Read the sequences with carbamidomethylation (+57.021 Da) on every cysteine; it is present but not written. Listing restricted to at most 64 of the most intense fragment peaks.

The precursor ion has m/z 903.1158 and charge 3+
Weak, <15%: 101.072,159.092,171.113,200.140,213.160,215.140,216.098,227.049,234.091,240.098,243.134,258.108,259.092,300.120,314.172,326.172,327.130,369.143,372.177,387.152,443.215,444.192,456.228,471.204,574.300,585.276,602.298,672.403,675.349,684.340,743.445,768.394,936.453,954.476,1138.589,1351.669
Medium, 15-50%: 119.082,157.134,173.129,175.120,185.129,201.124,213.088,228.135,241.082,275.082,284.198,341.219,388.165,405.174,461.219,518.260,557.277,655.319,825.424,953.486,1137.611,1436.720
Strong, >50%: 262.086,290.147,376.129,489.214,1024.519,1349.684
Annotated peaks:
| m/z | ion |
|---|---|
| 175.120 | y1 +R |
| 290.147 | y2 +D |
| 405.174 | y3 +D |
| 518.260 | y4 +L |
| 655.319 | y5 +H |
| 768.394 | y6 +L |
| 825.424 | y7 +G |
| 953.486 | y8 +Q |
| 1024.519 | y9 +A |
| 1137.611 | y10 +I |
| 1349.684 | y12 +PD |
| 675.349 | y12++ |
| 1436.720 | y13 +S |
| 262.086 | b2 +TC |
| 376.129 | b3 +N |
| 489.214 | b4 +L |
| 602.298 | b5 +L |
| 936.453 | y8-NH3 |
| 471.204 | b4-H2O |
| 585.276 | b5-NH3 |
| 684.340 | b6-NH3 |
| 234.091 | a2 |
| 461.219 | a4 |
| 574.300 | a5 |
| 157.134 | int AI-CO |
| 171.113 | int VA |
| 185.129 | int AI |
| 200.140 | int NL-CO |
| 213.088 | int PD |
| 213.160 | int LV |
| 215.140 | int IE-CO |
| 216.098 | int QS |
| 228.135 | int NL |
| 240.098 | int EQ-H2O |
| 241.082 | int EE-H2O |
| 243.134 | int IE |
| 258.108 | int EQ |
| 259.092 | int EE |
| 275.082 | int CN |
| 284.198 | int LVA |
| 300.120 | int SPD |
| 314.172 | int AIE |
| 326.172 | int PDI |
| 341.219 | int NLL |
| 369.143 | int EEQ-H2O |
| 372.177 | int IEE |
| 387.152 | int EEQ |
| 388.165 | int CNL |
| 443.215 | int AIEE |
| 101.072 | imm. Q |
Sequence: TCNLLVAIEEQSPDIAQGLHLDDR, 0.99
Mods: only the fixed ones
Monoisotopic mass: 2706.3283 Da
Intensity explained: 85%
Backbone bonds with an ion: 16 of 23
From protein: S-adenosylmethionine synthase (eth-1, P48466)
Order not fixed by the main ion series: T1-C2, V6-Q11, P13-D14

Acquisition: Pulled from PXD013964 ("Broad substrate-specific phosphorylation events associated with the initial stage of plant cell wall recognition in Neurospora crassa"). The sample was prepared from Neurospora crassa. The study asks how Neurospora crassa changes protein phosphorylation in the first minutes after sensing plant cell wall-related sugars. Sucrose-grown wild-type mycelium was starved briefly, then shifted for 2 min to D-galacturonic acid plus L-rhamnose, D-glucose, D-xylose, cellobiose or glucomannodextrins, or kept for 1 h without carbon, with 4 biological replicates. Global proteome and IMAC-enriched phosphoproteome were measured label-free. Experimental condition: strain: FGSC 2489; genotype: wild type; medium: Vogel's salts, pre-grown on 2% sucrose; treatment: D-xylose; dose: 2 mM; time: 2 minute. Proteolysis was carried out with trypsin. Run on Q Exactive.